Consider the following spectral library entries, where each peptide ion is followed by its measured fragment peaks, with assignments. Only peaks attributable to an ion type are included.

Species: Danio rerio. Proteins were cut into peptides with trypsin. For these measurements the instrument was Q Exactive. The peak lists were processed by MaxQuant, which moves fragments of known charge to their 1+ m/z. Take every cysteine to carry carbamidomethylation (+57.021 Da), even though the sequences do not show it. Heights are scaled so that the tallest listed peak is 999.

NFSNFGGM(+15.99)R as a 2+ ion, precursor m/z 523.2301
[
120.081 814 imm F
158.092 312 y1-NH3
175.119 112 y1
234.123 999 a2
245.092 122 b2-NH3
262.118 277 b2
331.140 82 b3-H2O
349.150 45 b3
372.197 176 y4-CH4SO
436.195 232 y4
519.265 160 y5-CH4SO
583.268 138 y5
633.309 327 y6-CH4SO
697.304 143 y6
720.340 926 y7-CH4SO
784.339 421 y7
]
Posterior probability: 85%
Other candidates: NFSNYGGMR, 15%